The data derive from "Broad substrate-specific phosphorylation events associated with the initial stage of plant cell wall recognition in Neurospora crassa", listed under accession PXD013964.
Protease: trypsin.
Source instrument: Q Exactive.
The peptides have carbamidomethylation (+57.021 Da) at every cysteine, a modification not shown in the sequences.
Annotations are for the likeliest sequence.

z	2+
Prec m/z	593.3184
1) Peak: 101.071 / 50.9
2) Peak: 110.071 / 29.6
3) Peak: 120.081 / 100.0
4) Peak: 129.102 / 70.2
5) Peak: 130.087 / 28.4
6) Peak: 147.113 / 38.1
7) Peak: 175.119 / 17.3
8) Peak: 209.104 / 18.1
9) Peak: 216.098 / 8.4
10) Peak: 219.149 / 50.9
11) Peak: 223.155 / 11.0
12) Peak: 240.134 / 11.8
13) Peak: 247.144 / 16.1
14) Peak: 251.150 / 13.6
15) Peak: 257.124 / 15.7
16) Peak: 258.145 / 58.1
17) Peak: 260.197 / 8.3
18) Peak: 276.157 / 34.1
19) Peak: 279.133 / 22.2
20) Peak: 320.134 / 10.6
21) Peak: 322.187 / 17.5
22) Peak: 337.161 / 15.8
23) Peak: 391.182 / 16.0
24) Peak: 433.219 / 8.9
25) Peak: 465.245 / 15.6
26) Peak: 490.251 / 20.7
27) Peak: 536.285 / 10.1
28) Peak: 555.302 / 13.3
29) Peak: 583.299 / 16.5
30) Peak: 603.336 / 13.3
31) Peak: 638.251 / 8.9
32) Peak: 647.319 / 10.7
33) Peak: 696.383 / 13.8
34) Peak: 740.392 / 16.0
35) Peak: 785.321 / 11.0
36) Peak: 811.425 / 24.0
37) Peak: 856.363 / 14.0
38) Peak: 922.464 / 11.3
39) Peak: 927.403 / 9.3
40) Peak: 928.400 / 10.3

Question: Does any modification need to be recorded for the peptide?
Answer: No, nothing to report.

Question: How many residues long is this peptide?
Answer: 10 residues.

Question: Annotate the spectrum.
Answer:
- 147.113: y1
- 276.157: y2
- 391.182: y3
- 490.251: y4
- 603.336: y5
- 740.392: y6
- 811.425: y7
- 247.144: b2
- 583.299: b5
- 696.383: b6
- 129.102: y1-H2O
- 130.087: y1-NH3
- 258.145: y2-H2O
- 922.464: y8-NH3
- 219.149: a2
- 555.302: a5
- 209.104: internal AH
- 223.155: internal HI-CO
- 251.150: internal HI
- 322.187: internal AHI
- 337.161: internal QAH
- 465.245: internal HIVD
- 101.071: imm. Q
- 110.071: imm. H
- 120.081: imm. F

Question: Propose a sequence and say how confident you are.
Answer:
* VFQAHIVDEK - 0.99

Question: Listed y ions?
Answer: y1, y2, y3, y4, y5, y6 and y7.

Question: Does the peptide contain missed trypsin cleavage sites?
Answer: Missed cleavages: none.